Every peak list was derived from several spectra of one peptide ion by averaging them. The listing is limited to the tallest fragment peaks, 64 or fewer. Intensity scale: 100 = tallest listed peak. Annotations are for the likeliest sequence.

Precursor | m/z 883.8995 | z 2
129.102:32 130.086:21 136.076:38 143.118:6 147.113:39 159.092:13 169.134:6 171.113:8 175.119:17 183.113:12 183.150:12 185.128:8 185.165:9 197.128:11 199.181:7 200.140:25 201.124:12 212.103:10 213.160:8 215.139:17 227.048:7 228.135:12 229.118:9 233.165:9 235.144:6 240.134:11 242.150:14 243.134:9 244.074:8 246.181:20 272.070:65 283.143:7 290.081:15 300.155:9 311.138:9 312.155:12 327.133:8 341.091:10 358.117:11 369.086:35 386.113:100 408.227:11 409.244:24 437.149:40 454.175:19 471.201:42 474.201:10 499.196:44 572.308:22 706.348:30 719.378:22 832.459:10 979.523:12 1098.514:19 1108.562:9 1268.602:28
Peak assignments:
147.113  y1 +K
246.181  y2 +V
409.244  y3 +Y
572.308  y4 +Y
719.378  y5 +F
832.459  y6 +I
979.523  y7 +F
1108.562  y8 +E
1268.602  y9 +C(+57.02)
272.070  b2 +C(+39.99)Q
386.113  b3 +N
499.196  b4 +I
129.102  y1-18
130.086  y1-17
369.086  b3-17
244.074  a2
358.117  a3
471.201  a4
200.140  int NI-28
228.135  int NI
283.143  int FY-28
290.081  int C(+57.02)E
311.138  int FY
327.133  int YY
408.227  int FIF
437.149  int C(+57.02)EF
474.201  int FYY
136.076  imm. Y
What it could be:
- C(+39.99)QNIC(+57.02)EFIFYYVK | 0.99
Mods: cyclised carbamidomethylation on C1 and carbamidomethylation on C5
Calculated monoisotopic mass: 1765.7844 Da
Intensity explained: 69%
Cleavages seen: 11 of 12
Taxon: Escherichia coli

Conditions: The sample originates from Escherichia coli. How were the ions fragmented? By HCD.